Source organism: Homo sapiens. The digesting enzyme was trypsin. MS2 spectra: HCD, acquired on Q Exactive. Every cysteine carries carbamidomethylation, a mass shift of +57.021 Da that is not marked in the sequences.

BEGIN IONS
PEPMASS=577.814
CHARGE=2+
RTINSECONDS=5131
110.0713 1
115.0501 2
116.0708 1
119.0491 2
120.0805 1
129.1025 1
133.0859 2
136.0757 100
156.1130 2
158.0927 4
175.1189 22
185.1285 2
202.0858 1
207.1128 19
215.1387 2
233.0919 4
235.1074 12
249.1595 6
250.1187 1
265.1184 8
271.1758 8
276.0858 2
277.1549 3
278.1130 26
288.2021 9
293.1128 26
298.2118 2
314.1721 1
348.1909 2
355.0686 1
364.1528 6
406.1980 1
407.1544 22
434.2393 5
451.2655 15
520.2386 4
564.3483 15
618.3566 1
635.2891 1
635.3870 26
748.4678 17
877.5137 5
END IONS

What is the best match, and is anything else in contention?
[+43.0058]-AYELALYLR
How sure: fairly high
Close rivals: none found

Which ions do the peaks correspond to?
115.0501 b1 | 136.0757 imm(Y) | 158.0927 y1-NH3 | 175.1189 y1 | 185.1285 int(LA) | 249.1595 int(LY-CO) | 250.1187 a2 | 265.1184 int(YE-CO) | 271.1758 y2-NH3 | 277.1549 int(LY) | 278.1130 b2 | 288.2021 y2 | 293.1128 int(YE) | 298.2118 int(LAL) | 314.1721 int(ELA) | 348.1909 int(ALY) | 406.1980 int(YEL) | 407.1544 b3 | 434.2393 y3-NH3 | 451.2655 y3 | 520.2386 b4 | 564.3483 y4 | 618.3566 y5-NH3 | 635.3870 y5 | 748.4678 y6 | 877.5137 y7

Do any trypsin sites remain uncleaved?
None were missed.

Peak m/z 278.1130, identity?
The ion b2 accounts for m/z 278.1130: the first 2 residues (AY), charge 1+.